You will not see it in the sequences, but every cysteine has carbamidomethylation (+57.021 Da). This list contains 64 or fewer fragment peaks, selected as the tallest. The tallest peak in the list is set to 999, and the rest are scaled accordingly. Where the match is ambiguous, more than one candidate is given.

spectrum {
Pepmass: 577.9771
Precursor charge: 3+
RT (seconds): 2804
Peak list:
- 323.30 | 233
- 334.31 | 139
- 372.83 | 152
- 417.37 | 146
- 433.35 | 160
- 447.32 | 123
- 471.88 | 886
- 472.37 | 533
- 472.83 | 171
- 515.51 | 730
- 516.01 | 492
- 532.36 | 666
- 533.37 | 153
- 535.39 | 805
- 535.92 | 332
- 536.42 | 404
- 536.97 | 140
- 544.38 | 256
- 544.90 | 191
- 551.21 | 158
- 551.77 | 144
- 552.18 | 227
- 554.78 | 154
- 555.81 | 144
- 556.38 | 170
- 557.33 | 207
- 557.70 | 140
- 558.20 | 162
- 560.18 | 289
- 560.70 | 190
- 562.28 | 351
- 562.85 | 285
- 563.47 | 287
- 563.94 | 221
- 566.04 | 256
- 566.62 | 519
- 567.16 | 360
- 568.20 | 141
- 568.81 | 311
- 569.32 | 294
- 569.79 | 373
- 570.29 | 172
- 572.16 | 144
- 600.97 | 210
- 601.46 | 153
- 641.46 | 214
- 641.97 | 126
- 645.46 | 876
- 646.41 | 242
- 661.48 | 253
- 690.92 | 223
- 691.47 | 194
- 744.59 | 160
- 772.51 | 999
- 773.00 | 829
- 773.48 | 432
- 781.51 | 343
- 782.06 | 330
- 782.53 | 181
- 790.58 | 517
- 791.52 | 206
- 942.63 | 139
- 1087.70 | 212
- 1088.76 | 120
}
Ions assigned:
| m/z | ion |
|---|---|
| 417.37 | y3 +E[+14.0157]VR |
| 532.36 | y4 +D |
| 645.46 | y5 +I |
| 323.30 | y5^2+ |
| 744.59 | y6 +V |
| 372.83 | y6^2+ |
| 942.63 | y8 +PT |
| 471.88 | y8^2+ |
| 781.51 | y13^2+ |
| 334.31 | b3 +AVY |
| 433.35 | b4 +V |
| 661.48 | b6 +DL |
| 790.58 | b7 +E |
| 1087.70 | b10 +PTV |
| 544.38 | b10^2+ |
| 600.97 | b11^2+ +I |
| 535.39 | b10-H2O^2+ |
| 572.16 | precursor-H2O^3+ |
| 533.37 | y4 iso1 |
| 646.41 | y5 iso1 |
| 791.52 | b7 iso1 |
| 1088.76 | b10 iso1 |
Match: AVYVDLEPTVIDE[+14.0157]VR [low] / AVYVDLEPTVID[+14.0157]EVR [very low] / AVYVDLEPTVIDEVR[+14.0157] [very low]
The peaks do not settle the modification site.

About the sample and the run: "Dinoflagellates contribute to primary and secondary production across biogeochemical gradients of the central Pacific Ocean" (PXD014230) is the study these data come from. Proteins were proteolysed with trypsin. Instrument = Orbitrap Fusion. MS2 resolution: low (0.5 m/z tolerance).